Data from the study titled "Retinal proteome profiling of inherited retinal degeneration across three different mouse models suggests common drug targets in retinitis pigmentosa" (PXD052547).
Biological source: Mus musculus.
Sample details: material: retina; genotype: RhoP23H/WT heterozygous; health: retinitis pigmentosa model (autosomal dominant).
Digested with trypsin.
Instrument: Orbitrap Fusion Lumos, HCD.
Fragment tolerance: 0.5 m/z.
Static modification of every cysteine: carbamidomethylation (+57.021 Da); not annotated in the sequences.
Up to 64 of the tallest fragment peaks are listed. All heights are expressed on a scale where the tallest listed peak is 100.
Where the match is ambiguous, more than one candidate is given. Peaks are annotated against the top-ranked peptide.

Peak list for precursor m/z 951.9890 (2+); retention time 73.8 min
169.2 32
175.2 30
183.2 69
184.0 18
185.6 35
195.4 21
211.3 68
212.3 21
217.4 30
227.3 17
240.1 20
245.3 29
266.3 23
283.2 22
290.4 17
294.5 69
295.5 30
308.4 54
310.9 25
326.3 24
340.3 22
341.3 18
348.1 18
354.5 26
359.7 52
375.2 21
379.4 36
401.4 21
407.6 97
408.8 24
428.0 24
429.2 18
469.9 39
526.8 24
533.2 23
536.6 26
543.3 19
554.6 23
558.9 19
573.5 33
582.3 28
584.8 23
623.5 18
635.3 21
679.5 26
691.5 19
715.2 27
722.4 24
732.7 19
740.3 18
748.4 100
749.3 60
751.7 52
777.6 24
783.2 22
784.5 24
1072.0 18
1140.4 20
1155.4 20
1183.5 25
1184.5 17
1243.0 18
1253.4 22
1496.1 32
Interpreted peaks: y13(2+) 748.4, b4 407.6, a2 183.2, b2 211.3, b3 308.4, a4 379.4, y13 1496.1, y1 175.2, b7 722.4, y3-18 401.4, a6 623.5, y2 or b3-18 290.4
Top hit: LPPVPFAQTFGTNLEDR at M+1
Probability: 75%
Lower-ranked matches: LPPVPFAQTFGTN(+0.98)LEDR (prob. 5%)
Deamidation and a 13C precursor both add about 1 Da.
Observed mass: 1901.963 Da (M+1 peak)